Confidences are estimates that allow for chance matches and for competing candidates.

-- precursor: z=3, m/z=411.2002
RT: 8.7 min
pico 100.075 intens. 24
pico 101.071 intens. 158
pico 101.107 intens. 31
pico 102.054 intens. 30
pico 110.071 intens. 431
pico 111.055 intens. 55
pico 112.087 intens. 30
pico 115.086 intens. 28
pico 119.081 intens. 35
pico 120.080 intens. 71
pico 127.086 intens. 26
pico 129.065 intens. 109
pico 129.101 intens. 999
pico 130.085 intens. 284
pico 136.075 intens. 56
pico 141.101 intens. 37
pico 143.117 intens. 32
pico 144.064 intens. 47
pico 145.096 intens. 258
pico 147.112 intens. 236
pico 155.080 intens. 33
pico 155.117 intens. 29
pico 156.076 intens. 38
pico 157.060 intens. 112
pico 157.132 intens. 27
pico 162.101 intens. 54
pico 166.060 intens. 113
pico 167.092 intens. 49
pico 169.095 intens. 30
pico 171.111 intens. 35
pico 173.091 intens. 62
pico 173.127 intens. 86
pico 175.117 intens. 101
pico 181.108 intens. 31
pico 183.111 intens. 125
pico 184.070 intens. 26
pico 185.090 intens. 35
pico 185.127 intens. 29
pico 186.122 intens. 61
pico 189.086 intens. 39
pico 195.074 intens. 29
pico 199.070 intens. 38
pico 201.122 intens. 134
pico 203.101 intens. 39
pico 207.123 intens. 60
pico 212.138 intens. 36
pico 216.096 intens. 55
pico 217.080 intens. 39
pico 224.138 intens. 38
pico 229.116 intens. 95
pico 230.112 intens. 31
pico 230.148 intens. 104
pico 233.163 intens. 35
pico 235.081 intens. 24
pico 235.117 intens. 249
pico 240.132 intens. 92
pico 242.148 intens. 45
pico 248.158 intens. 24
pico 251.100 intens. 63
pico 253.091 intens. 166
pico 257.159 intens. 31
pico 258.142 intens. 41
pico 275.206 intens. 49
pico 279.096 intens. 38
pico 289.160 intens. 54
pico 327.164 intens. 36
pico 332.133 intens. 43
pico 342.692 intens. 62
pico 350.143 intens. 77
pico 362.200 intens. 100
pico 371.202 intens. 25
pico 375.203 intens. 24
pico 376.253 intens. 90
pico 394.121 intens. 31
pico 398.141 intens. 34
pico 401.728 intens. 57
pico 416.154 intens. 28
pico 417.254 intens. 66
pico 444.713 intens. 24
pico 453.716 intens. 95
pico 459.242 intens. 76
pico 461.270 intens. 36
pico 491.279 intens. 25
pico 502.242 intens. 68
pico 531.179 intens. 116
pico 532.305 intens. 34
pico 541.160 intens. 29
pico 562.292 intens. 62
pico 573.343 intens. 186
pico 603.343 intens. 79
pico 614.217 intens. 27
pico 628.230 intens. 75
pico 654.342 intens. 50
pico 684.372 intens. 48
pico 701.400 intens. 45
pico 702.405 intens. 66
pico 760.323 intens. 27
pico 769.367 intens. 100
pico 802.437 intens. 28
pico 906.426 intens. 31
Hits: {"IDPHDYDTKK": "near certain, 99%"}
PTMs: none
Elemental formula: C54H82N14O19
Monoisotopic mass: 1230.5881 Da
Precursor error: -7.5 ppm
Matched intensity: 41%
Cleavages seen: 8 of 9
Organism: Streptomyces coelicolor
Measured neutral mass: 1230.579 Da
Identified fragments: 101.107 immonium K | 110.071 immonium H | 129.101 y1-H2O | 130.085 y1-NH3 | 136.075 immonium Y | 147.112 y1 | 201.122 a2 | 229.116 b2 | 275.206 y2 | 350.143 int. DPH | 376.253 y3 | 394.121 int. DYD | 416.154 int. HDY | 444.713 y7-H2O++ | 453.716 y7++ | 491.279 y4 | 502.242 y8++ | 531.179 int. HDYD | 628.230 int. PHDYD | 654.342 y5 | 769.367 y6 | 906.426 y7

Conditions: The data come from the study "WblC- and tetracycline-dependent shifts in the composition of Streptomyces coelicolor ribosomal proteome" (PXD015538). Derived from Streptomyces coelicolor A3(2). The study tests whether the antibiotic-responsive transcription factor WblC (WhiB7) changes the protein composition of ribosomes during tetracycline stress in Streptomyces coelicolor. 70S ribosome fractions from untreated wild type, tetracycline-treated wild type and tetracycline-treated ΔwblC cells were compared by label-free quantitative proteomics. The sample: strain: A3(2); material: 70S ribosome fraction; genotype: wild type; treatment: untreated. The proteins underwent trypsin digestion. Data were collected with HCD fragmentation on Q Exactive.